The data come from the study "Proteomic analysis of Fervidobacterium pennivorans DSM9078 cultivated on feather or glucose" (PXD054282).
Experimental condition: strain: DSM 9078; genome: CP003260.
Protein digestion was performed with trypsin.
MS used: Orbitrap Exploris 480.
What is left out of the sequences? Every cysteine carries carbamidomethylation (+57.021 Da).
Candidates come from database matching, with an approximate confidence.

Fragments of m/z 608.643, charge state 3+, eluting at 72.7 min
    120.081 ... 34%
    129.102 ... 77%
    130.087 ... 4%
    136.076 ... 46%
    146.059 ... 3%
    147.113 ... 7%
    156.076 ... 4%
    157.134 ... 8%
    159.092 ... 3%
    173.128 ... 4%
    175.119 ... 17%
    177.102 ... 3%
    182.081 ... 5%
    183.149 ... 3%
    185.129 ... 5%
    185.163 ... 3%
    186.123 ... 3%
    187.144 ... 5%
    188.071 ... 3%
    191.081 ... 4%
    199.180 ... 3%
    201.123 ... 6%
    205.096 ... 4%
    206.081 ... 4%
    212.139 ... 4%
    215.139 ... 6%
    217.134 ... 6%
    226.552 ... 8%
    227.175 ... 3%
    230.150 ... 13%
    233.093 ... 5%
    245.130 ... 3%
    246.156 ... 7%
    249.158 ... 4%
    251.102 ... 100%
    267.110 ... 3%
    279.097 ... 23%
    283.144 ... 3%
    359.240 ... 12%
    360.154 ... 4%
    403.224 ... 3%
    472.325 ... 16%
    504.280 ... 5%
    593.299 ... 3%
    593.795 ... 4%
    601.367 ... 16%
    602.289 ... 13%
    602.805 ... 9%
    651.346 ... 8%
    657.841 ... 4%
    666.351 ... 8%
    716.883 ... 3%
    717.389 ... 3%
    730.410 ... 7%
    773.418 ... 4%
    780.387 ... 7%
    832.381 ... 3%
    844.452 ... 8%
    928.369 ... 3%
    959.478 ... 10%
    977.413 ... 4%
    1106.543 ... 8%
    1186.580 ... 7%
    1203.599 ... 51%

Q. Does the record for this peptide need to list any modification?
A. None.

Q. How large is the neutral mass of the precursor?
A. Neutral mass: 1822.907 Da; formula: (m/z − 1.00728) × 3.

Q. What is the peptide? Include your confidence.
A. DYLTKPFDNEELLAR, 0.99

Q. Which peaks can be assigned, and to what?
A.
m/z 251.10: a2
m/z 1203.60: y10
m/z 136.08: imm Y
m/z 120.08: imm F
m/z 279.10: b2
m/z 175.12: y1
m/z 601.37: y5
m/z 472.33: y4
m/z 230.15: internal TK
m/z 359.24: y3
m/z 959.48: y8
m/z 844.45: y7
m/z 1106.54: y9
m/z 666.35: y11++
m/z 157.13: internal LA-CO
m/z 1186.58: y10-NH3
m/z 246.16: y2
m/z 730.41: y6
m/z 217.13: internal PF-CO
m/z 215.14: internal LT
m/z 185.13: internal LA
m/z 187.14: internal LT-CO
m/z 657.84: y11-NH3++
m/z 212.14: internal TK-H2O
m/z 593.80: y10-NH3++
m/z 360.15: internal PFD
m/z 773.42: y13++
m/z 227.18: internal LL
m/z 199.18: internal LL-CO
m/z 593.30: y10-H2O++
m/z 245.13: internal PF

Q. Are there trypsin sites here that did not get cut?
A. None present.